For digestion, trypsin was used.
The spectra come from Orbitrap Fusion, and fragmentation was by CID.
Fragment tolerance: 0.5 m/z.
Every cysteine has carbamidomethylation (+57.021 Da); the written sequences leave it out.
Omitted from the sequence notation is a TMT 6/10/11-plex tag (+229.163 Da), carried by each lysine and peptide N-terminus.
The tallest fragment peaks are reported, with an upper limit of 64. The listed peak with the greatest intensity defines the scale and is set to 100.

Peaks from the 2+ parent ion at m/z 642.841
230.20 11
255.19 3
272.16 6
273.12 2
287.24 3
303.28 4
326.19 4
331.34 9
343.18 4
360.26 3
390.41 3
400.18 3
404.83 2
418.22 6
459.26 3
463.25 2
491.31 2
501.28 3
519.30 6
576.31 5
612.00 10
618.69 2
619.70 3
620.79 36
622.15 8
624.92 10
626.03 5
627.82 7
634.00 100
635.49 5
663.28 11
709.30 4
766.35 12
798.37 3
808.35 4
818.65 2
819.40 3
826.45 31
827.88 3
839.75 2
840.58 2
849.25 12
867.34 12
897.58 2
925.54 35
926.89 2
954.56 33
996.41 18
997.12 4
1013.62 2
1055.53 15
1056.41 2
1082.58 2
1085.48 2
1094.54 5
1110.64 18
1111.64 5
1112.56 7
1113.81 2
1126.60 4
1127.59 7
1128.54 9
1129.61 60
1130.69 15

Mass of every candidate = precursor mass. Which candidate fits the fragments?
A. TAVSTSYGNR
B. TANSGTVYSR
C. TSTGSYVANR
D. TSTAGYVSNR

Selected: C, TSTGSYVANR.

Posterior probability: 99%
Labelled peaks:
- 360.26: y3
- 459.26: y4
- 622.15: y5
- 709.30: y6
- 766.35: y7
- 867.34: y8
- 954.56: y9
- 331.34: b1
- 418.22: b2
- 519.30: b3
- 576.31: b4
- 663.28: b5
- 826.45: b6
- 925.54: b7
- 996.41: b8
- 1110.64: b9
- 272.16: y2-NH3
- 343.18: y3-NH3
- 849.25: y8-H2O
- 400.18: b2-H2O
- 501.28: b3-H2O
- 808.35: b6-H2O
- 303.28: a1
- 390.41: a2
- 491.31: a3
- 798.37: a6
- 634.00: p-H2O++
- 1111.64: b9 isotope